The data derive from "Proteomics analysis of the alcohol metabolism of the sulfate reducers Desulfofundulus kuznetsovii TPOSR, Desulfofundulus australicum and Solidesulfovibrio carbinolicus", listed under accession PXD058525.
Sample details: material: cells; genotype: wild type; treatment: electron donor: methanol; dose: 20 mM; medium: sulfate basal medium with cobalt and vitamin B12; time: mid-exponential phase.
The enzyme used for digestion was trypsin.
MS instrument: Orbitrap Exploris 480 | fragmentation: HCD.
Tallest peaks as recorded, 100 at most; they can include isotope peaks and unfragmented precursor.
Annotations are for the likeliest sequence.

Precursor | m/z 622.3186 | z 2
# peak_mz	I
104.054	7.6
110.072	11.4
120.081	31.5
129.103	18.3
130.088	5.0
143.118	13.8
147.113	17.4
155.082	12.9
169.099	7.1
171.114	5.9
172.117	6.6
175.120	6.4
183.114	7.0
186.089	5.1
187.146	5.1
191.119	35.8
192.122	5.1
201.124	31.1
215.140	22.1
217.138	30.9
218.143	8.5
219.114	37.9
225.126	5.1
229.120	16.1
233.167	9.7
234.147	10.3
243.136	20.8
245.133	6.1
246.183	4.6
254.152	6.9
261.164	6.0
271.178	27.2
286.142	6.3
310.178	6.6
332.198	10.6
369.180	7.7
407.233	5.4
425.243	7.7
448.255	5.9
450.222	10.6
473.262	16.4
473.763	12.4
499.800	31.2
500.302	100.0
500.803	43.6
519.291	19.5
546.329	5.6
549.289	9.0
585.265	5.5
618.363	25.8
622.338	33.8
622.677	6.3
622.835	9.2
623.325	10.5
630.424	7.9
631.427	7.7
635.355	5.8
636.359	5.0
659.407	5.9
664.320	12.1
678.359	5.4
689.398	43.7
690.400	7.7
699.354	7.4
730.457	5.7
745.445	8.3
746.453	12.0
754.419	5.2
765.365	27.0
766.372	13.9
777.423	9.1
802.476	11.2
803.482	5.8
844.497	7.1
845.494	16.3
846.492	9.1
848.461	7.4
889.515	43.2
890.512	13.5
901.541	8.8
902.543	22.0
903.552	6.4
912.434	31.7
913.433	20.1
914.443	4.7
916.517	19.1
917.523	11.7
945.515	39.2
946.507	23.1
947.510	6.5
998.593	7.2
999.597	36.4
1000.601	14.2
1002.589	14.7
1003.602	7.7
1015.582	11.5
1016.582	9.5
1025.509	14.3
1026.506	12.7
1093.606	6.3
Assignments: 120.081 (immonium F), 129.103 (y(1)-H2O), 130.088 (y(1)-NH3), 147.113 (y(1)), 191.119 (a(2)), 192.122 (a(2) iso1), 219.114 (b(2)), 234.147 (y(2)), 332.198 (b(3)), 450.222 (y(4)), 549.289 (y(5)), 664.320 (y(6)), 765.365 (y(7)), 766.372 (y(7) iso1), 912.434 (y(8)), 913.433 (y(8) iso1), 914.443 (y(8) iso2), 1025.509 (y(9)), 1026.506 (y(9) iso1)
Putative IDs:
1) AFLFTN(+0.98)VTDSK (high)
Modifications: deamidation on N6 | Elemental formula: C57H86N12O19 | Theoretical neutral mass: 1242.6132 Da | Precursor mass error: +7.6 ppm | Matched intensity: 22% | Cleavages seen: 8 of 10 | Order not fixed by the main ion series: A1-F2, T8-D9